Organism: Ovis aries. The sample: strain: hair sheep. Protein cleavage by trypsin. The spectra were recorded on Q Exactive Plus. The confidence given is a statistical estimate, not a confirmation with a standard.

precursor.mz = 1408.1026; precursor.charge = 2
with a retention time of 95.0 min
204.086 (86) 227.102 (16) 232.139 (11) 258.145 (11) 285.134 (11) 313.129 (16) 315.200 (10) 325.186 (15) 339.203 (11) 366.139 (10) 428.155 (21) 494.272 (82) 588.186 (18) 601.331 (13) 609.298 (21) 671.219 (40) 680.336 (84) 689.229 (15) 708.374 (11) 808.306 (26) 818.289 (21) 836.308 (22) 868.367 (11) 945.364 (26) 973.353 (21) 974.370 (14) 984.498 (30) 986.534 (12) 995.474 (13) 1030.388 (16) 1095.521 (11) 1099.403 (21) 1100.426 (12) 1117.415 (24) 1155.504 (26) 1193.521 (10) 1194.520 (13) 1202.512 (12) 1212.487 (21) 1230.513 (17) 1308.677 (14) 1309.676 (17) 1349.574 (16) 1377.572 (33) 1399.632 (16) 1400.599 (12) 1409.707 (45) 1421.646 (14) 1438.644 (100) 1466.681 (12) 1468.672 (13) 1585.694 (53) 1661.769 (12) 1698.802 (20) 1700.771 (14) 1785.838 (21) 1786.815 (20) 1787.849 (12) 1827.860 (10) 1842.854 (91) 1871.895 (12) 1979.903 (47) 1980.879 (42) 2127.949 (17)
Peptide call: (fo)-HFDC(cam)TFHGSIFPWC(cam)SLDADYVGR [80%]
Annotation:
- 232.14: y2
- 258.15: internal GSI
- 285.13: a2
- 313.13: b2
- 428.16: b3
- 494.27: y4
- 588.19: b4
- 609.30: y5
- 671.22: b5-H2O
- 680.34: y6
- 689.23: b5
- 808.31: a6
- 818.29: b6-H2O
- 836.31: b6
- 945.36: b15-H2O(2+)
- 973.35: b7
- 995.47: y9
- 1030.39: b8
- 1099.40: b9-H2O
- 1117.42: b9
- 1155.50: y10
- 1194.52: y20(2+)
- 1212.49: b10-H2O
- 1230.51: b10
- 1349.57: a11
- 1377.57: b11
- 1438.64: y12
- 1585.69: y13
- 1698.80: y14
- 1785.84: y15
- 1842.85: y16
- 1979.90: y17